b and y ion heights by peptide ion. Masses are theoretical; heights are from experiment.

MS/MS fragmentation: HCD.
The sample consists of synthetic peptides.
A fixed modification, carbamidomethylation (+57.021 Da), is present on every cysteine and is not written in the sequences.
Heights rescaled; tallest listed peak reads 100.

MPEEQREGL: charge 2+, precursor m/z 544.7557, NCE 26
132.102 1 y1
229.101 5 b2
358.143 5 b3
430.709 1 y7^2
450.698 2 b7^2
474.267 3 y4
479.235 100 y8^2
487.186 3 b4
602.326 6 y5
731.368 11 y6
860.411 21 y7
957.464 35 y8

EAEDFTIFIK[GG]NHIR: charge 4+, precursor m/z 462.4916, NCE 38
175.119 33 y1
201.087 10 b2
270.156 2 y4^2
288.203 27 y2
330.130 2 b3
391.225 28 y5^2
425.262 27 y3
445.157 8 b4
447.767 34 y6^2
521.301 48 y7^2
539.305 70 y4
577.843 5 y8^2
592.225 3 b5
628.367 1 y9^2
693.273 2 b6
781.443 100 y5
894.527 30 y6
1041.595 19 y7
1154.679 1 y8

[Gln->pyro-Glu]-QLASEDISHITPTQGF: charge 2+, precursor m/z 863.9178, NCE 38
166.086 100 y1
223.108 43 y2
225.123 9 b2
296.160 26 b3
351.166 26 y3
383.193 34 b4
452.214 12 y4
512.235 18 b5
549.267 62 y5
627.262 71 b6
650.314 10 y6
740.346 22 b7
827.378 24 b8
900.457 3 y8
964.437 61 b9
987.489 3 y9
1077.521 40 b10
1178.569 31 b11
1215.600 2 y11
1376.669 2 b13

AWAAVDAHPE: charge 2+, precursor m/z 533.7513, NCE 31
148.060 3 y1
245.113 16 y2
258.124 100 b2
329.161 33 b3
382.172 12 y3
400.198 9 b4
453.209 14 y4
498.233 3 y9^2
499.266 1 b5
568.236 18 y5
667.305 24 y6
738.342 41 y7
809.379 98 y8

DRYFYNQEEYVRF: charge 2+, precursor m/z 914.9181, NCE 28
166.086 1 y1
272.135 6 b2
322.187 4 y2
421.256 2 y3
558.741 1 b8^2
582.267 2 b4
584.319 11 y4
623.262 2 b9^2
704.794 1 b10^2
713.362 9 y5
745.330 2 b5
832.379 19 b12^2
857.405 100 y12^2
859.373 2 b6
970.463 2 y7
987.432 2 b7
1084.506 6 y8
1116.474 5 b8
1245.517 7 b9
1247.569 5 y9
1394.638 4 y10
1408.580 2 b10
1507.649 3 b11
1557.701 4 y11

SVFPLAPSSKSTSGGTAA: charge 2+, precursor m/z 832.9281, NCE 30
161.092 7 y2
187.108 37 b2
262.140 3 y3
334.176 15 b3
431.229 10 b4
525.757 5 y12^2
561.275 5 y13^2
615.350 11 b6
666.344 20 y15^2
739.878 13 y16^2
779.389 6 y9
788.404 4 b17^2
866.421 5 y10
953.453 4 y11
1050.506 100 y12
1121.543 26 y13
1234.627 7 y14
1331.680 23 y15

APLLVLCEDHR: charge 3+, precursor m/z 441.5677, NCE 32
156.593 5 y2^2
169.097 24 b2
175.119 19 y1
214.106 4 y3^2
282.181 9 b3
312.178 100 y2
358.643 19 y5^2
395.265 4 b4
415.185 35 y6^2
427.205 14 y3
464.719 23 y7^2
494.334 4 b5
521.261 24 y8^2
556.247 29 y4
577.803 10 y9^2
716.278 63 y5
829.362 59 y6
928.431 28 y7
1041.515 7 y8

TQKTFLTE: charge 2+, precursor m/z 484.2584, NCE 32
148.060 95 y1
230.114 32 b2
249.108 100 y2
358.208 8 b3
360.208 6 b6^2
410.732 4 b7^2
459.256 13 b4
606.325 17 b5
719.409 26 b6
738.403 44 y6
820.456 7 b7

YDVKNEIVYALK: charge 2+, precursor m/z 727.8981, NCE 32
147.113 89 y1
260.197 68 y2
279.098 66 b2
331.234 50 y3
378.166 18 b3
481.253 14 b8^2
494.297 51 y4
539.319 36 y9^2
588.853 64 y10^2
593.366 20 y5
620.304 17 b5
646.366 18 y11^2
706.450 27 y6
749.346 25 b6
862.430 31 b7
949.535 100 y8
961.499 73 b8
1077.630 44 y9
1195.599 30 b10

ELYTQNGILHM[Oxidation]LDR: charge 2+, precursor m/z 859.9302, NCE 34
175.119 76 y1
243.134 100 b2
290.146 18 y2
403.230 30 y3
406.197 20 b3
507.245 8 b4
542.782 5 y9^2
550.265 29 y4
635.304 4 b5
657.335 15 y11^2
687.324 45 y5
738.867 5 y12^2
800.408 46 y6
806.368 6 b7
913.492 6 y7
970.514 29 y8
1084.557 34 y9
1169.595 8 b10
1212.615 14 y10
1313.663 17 y11

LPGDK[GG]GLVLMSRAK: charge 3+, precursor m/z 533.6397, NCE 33
147.113 5 y1
211.144 6 b2
218.150 3 y2
268.166 2 b3
296.665 5 y5^2
341.680 4 b6^2
353.207 24 y6^2
374.251 3 y3
383.193 2 b4
398.222 4 b7^2
402.742 8 y7^2
447.756 2 b8^2
461.283 41 y4
504.298 1 b9^2
592.324 100 y5
608.863 8 y10^2
613.334 3 b11^2
625.330 6 b5
666.377 3 y11^2
682.352 35 b6
694.888 21 y12^2
705.408 100 y6
726.903 2 b13^2
743.414 60 y13^2
795.436 28 b7
804.476 26 y7
894.504 23 b8
917.560 2 y8
974.582 7 y9
1007.588 3 b9

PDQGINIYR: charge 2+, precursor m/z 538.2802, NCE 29
175.119 16 y1
213.087 43 b2
338.182 19 y2
341.146 22 b3
398.167 8 b4
432.240 3 y7^2
451.266 10 y3
511.251 3 b5
565.309 44 y4
625.294 2 b6
678.393 16 y5
735.415 81 y6
738.378 4 b7
863.473 81 y7
978.500 100 y8